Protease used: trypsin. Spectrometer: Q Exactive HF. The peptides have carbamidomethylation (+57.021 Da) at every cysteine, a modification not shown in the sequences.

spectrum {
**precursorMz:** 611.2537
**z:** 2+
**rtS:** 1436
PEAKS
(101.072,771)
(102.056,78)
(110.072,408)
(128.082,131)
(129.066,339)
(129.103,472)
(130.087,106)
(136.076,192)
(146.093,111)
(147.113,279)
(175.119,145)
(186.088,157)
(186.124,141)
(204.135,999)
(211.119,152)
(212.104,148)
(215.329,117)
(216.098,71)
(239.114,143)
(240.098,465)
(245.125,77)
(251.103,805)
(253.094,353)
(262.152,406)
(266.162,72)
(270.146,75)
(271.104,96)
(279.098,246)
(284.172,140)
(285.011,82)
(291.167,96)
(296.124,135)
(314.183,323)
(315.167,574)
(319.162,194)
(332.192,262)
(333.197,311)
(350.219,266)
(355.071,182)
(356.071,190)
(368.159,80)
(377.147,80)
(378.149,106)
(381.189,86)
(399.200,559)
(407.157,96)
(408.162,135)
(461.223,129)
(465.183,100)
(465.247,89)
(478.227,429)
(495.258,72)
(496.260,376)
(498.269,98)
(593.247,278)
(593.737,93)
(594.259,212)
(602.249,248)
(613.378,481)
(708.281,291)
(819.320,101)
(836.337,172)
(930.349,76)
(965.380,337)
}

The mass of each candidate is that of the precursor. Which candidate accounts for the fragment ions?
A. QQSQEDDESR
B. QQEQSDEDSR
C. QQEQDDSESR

C. For the b and y ions, the match counts are 3 for A, 5 for B and 7 for C.

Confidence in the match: 0.99
Peaks accounted for: {"y1+": 175.119, "y2+": 262.152, "y4+": 478.227, "y5+": 593.247, "y6+": 708.281, "y7+": 836.337, "y8+": 965.380, "y2-NH3+": 245.125, "y7-NH3+": 819.320, "b2-H2O+": 239.114, "b2-NH3+": 240.098, "b3-H2O+": 368.159, "a1+": 101.072, "precursor-H2O++": 602.249, "Imm-E": 102.056}